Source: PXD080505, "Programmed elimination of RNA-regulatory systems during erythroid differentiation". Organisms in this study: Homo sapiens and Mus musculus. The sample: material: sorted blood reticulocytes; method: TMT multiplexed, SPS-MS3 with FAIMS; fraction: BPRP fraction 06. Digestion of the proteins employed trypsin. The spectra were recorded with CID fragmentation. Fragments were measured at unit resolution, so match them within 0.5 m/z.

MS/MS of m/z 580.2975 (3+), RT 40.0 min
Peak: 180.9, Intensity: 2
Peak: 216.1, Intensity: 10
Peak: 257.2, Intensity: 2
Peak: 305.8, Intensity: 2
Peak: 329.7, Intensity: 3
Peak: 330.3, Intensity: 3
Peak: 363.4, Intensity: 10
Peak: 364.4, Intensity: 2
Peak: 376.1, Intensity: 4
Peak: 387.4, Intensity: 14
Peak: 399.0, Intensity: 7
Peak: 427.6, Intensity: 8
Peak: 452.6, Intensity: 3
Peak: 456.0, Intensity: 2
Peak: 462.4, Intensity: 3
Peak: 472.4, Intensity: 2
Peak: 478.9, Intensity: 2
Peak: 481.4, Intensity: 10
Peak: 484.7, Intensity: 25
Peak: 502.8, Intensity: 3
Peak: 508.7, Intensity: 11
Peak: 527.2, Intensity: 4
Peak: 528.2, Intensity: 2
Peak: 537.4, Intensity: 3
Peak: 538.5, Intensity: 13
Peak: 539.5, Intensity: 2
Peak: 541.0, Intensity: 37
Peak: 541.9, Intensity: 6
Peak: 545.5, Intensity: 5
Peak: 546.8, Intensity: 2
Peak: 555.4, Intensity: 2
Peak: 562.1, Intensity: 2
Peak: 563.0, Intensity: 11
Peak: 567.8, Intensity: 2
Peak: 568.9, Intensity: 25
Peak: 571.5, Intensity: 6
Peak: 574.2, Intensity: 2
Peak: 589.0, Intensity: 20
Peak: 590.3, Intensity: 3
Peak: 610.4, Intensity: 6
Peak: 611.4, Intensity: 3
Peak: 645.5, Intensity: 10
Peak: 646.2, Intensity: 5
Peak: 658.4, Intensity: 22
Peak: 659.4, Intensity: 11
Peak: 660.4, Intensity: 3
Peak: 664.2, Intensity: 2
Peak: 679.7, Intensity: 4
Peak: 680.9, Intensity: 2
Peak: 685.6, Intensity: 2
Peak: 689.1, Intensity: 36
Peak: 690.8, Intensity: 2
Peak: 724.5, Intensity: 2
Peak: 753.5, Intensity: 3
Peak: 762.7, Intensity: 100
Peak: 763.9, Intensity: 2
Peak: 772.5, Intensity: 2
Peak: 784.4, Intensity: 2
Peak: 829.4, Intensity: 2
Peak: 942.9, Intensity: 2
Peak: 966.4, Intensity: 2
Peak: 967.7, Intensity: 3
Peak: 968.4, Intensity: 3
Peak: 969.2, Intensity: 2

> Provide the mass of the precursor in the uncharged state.
1737.871 Da, the result of (m/z minus 1.00728) times 3.

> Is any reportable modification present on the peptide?
Yes - a TMT 6/10/11-plex tag on K13.

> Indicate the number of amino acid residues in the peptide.
Residues: 13.

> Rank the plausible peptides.
SQFSLTNGMYPHK[TMT6plex]
Chance of being right: 99%

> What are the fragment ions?
- y1, 376.1
- y2++, 257.2
- y3, 610.4
- y3++, 305.8
- y4++, 387.4
- y6++, 481.4
- y7++, 538.5
- y8++, 589.0
- y9++, 645.5
- y10++, 689.1
- y11++, 762.7
- y11+++, 508.7
- b2, 216.1
- b5, 563.0
- b9, 966.4
- y3 isotope, 611.4

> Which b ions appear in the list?
b2, b5 and b9.

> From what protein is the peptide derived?
Large ribosomal subunit protein eL6 (Rpl6, P47911, Mus musculus), residues 281 to 293.

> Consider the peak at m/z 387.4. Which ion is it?
m/z: 387.4 | Ion: y4++ | Description: the last 4 residues (YPHK), charge 2+

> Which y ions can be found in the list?
y1, y2, y3, y4, y6, y7, y8, y9, y10 and y11.